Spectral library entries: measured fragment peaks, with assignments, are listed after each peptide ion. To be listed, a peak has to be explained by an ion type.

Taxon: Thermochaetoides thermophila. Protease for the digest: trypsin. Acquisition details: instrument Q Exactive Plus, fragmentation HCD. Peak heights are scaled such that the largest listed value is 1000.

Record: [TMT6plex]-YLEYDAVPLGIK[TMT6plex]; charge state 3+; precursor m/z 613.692
1083.554[299] [b7];
1055.559[84] [a7];
984.485[984] [b6];
956.490[77] [a6];
913.448[1000] [b5];
895.434[17] [b5-H2O];
798.422[102] [b4];
780.411[21] [b4-H2O];
756.516[1000] [y5];
659.464[342] [y4];
635.359[364] [b3];
607.366[21] [a3];
546.380[903] [y3];
506.316[123] [b2];
489.359[171] [y2];
478.321[17] [a2];
393.232[68] [b1];
381.248[21] [int(AVPL)];
378.761[299] [y5++];
376.274[473] [y1];
365.237[19] [a1];
279.097[116] [int(YD)];
268.165[111] [int(AVP)];
230.169[124] [tag ion];
211.144[155] [int(PL)];
183.149[322] [int(PL-CO)];
136.075[127] [imm Y]
Estimated confidence: 99%